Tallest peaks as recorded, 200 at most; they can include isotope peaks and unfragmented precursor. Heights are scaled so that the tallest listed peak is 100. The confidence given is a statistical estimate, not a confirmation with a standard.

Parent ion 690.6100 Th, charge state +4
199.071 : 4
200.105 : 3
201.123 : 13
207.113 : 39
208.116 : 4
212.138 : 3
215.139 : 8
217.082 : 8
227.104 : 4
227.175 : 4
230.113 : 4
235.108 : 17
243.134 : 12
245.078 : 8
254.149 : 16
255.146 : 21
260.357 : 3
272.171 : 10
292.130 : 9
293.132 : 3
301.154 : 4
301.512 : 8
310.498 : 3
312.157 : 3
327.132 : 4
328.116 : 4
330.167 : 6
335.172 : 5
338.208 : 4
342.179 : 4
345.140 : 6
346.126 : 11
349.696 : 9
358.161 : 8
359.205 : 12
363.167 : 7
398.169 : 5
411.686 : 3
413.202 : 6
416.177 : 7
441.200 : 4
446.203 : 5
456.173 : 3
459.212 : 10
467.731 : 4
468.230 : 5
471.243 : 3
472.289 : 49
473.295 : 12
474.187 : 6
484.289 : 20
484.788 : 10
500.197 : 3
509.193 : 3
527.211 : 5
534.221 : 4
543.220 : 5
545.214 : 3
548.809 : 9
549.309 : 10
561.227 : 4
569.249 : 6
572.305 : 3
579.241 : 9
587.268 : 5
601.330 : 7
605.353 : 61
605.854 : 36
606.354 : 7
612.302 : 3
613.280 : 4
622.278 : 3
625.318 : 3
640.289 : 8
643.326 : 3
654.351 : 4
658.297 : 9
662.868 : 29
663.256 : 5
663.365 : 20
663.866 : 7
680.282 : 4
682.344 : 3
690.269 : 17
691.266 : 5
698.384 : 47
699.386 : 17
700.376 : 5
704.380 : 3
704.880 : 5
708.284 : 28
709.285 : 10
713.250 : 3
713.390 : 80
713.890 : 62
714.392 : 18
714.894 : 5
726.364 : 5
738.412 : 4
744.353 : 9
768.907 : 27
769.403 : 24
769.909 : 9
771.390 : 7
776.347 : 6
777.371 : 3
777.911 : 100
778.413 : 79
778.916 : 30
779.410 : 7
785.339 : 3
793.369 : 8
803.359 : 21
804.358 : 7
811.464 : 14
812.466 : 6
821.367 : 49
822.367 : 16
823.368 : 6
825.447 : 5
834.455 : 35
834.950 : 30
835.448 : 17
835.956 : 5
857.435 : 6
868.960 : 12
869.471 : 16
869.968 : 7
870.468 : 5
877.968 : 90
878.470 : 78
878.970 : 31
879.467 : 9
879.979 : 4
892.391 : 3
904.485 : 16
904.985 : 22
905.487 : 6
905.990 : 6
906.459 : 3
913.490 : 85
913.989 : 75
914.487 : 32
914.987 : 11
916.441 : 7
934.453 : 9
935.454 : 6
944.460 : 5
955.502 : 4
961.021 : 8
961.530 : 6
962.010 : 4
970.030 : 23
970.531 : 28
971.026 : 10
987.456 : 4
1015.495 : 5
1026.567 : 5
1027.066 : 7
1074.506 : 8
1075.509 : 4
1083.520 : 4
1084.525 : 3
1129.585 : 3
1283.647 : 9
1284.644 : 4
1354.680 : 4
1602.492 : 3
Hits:
* YAGATDELLASLETDLERLPEISPR (0.99)
Modified residues: none
Precursor error: +3.0 ppm
What each peak is:
199.071	internal TD-H2O
200.105	internal AGA
201.123	internal SL
207.113	a_2
208.116	a_2 isotope
215.139	internal EL-CO
217.082	internal TD
227.104	internal PE
227.175	internal LL
230.113	internal GAT
235.108	b_2
243.134	internal EL
245.078	internal DE
255.146	y_2-NH3
272.171	y_2
292.130	b_3
293.132	b_3 isotope
312.157	internal SLE-H2O
328.116	internal TDE-H2O
330.167	internal SLE
335.172	a_4
342.179	y_3-NH3
345.140	internal GATD
346.126	internal TDE
349.696	y_6^2
358.161	internal DEL
359.205	y_3
363.167	b_4
446.203	b_5-H2O
459.212	internal TDEL
471.243	internal DELL
472.289	y_4
473.295	y_4 isotope
484.289	y_8^2
484.788	y_8^2 isotope
548.809	y_9^2
549.309	y_9^2 isotope
561.227	b_6-H2O
579.241	b_6
601.330	y_5
605.353	y_10^2
605.854	y_10^2 isotope
606.354	y_10^2 2nd isotope
654.351	y_11-NH3^2
662.868	y_11^2
663.365	y_11^2 isotope
663.866	y_11^2 2nd isotope
698.384	y_6
699.386	y_6 isotope
704.380	y_12-H2O^2
704.880	y_12-NH3^2
708.284	b_7
709.285	b_7 isotope
713.390	y_12^2
713.890	y_12^2 isotope
714.392	y_12^2 2nd isotope
714.894	y_12^2 3rd isotope
768.907	y_13-H2O^2
769.403	y_13-H2O^2 isotope
769.909	y_13-H2O^2 2nd isotope
777.911	y_13^2
778.413	y_13^2 isotope
778.916	y_13^2 2nd isotope
779.410	y_13^2 3rd isotope
793.369	a_8
803.359	b_8-H2O
804.358	b_8-H2O isotope
811.464	y_7
812.466	y_7 isotope
821.367	b_8
822.367	b_8 isotope
823.368	b_8 2nd isotope
825.447	y_14-H2O^2
834.455	y_14^2
834.950	y_14^2 isotope
835.448	y_14^2 2nd isotope
835.956	y_14^2 3rd isotope
868.960	y_15-H2O^2
877.968	y_15^2
878.470	y_15^2 isotope
878.970	y_15^2 2nd isotope
879.467	y_15^2 3rd isotope
904.485	y_16-H2O^2
904.985	y_16-NH3^2
905.487	y_16-NH3^2 isotope
905.990	y_16-NH3^2 2nd isotope
906.459	a_9
913.490	y_16^2
913.989	y_16^2 isotope
914.487	y_16^2 2nd isotope
914.987	y_16^2 3rd isotope
916.441	b_9-H2O
934.453	b_9
935.454	b_9 isotope
961.021	y_17-H2O^2
961.530	y_17-H2O^2 isotope
970.030	y_17^2
970.531	y_17^2 isotope
971.026	y_17^2 2nd isotope
1026.567	y_18^2
1027.066	y_18^2 isotope
1074.506	b_11-H2O
1075.509	b_11-H2O isotope

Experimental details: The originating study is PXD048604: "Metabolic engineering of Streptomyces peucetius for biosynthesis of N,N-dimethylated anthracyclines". Sample from Streptomyces peucetius subsp. caesius. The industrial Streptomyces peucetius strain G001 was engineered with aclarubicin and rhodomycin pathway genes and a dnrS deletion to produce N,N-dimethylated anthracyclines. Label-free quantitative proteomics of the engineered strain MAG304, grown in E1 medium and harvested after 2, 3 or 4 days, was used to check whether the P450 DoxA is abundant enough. The proteins had been digested by trypsin. Fragmentation: HCD; instrument: Q Exactive HF.